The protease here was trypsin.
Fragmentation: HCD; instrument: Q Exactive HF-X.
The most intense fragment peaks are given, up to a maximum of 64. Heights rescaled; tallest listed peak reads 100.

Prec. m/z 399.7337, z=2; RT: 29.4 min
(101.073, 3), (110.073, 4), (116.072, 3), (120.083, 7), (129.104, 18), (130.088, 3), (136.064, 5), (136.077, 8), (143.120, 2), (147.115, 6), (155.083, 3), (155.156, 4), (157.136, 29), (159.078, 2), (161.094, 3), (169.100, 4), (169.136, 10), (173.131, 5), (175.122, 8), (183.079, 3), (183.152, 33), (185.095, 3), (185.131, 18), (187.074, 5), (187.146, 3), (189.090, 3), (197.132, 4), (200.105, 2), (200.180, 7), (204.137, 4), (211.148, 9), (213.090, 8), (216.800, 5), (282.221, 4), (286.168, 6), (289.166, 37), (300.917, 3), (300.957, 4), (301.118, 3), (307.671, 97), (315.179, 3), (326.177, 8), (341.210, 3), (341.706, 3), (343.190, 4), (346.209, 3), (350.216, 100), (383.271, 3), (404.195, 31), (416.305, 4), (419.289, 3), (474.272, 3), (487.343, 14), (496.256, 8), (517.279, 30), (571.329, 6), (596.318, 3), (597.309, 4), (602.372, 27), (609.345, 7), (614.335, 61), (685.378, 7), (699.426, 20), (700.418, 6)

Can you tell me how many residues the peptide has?
7 residues in total.

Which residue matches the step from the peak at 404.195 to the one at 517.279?
The residue mass of leucine or isoleucine (L/I) is 113.084, which matches the gap of 113.084.

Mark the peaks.
175.122: y1, 289.166: y2, 404.195: y3, 517.279: y4, 614.335: y5, 307.671: y5^2, 685.378: y6, 343.190: y6^2, 185.131: b2, 596.318: y5-H2O, 597.309: y5-NH3, 157.136: a2, 169.100: int. AP, 183.152: int. PI-CO, 211.148: int. PI, 326.177: int. PID

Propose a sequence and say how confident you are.
IAPIDNR (confidence 99%)